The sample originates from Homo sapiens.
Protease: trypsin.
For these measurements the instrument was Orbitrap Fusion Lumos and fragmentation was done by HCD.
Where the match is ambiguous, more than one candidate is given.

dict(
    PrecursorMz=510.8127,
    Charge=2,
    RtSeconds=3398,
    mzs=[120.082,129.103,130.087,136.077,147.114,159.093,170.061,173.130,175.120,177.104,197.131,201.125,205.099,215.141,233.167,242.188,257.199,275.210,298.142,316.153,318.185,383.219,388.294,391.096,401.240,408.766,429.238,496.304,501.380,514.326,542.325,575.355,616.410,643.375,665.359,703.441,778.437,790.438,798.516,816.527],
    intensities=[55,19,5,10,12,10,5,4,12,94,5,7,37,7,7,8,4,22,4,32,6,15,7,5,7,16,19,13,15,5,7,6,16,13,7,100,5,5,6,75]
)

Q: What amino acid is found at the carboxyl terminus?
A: K, lysine.

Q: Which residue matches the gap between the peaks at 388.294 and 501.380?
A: The step is 113.086; leucine or isoleucine (L/I) has residue mass 113.084 and matches it.

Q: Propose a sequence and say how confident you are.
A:
- GFLSDLLKK [0.99]

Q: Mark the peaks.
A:
mz,ion
147.114,y1
275.210,y2
388.294,y3
501.380,y4
616.410,y5
703.441,y6
816.527,y7
408.766,y7 2+
205.099,b2
318.185,b3
129.103,y1-H2O
130.087,y1-NH3
257.199,y2-H2O
798.516,y7-H2O
177.104,a2
173.130,internal LS-CO
201.125,internal LS
242.188,internal LK
298.142,internal LSD-H2O
316.153,internal LSD
429.238,internal LSDL
120.082,imm. F

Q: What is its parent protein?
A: Calretinin (CALB2, P22676), residues 134 to 142.

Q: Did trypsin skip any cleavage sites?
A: 1 in total, after K8.

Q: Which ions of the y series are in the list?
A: y1, y2, y3, y4, y5, y6 and y7.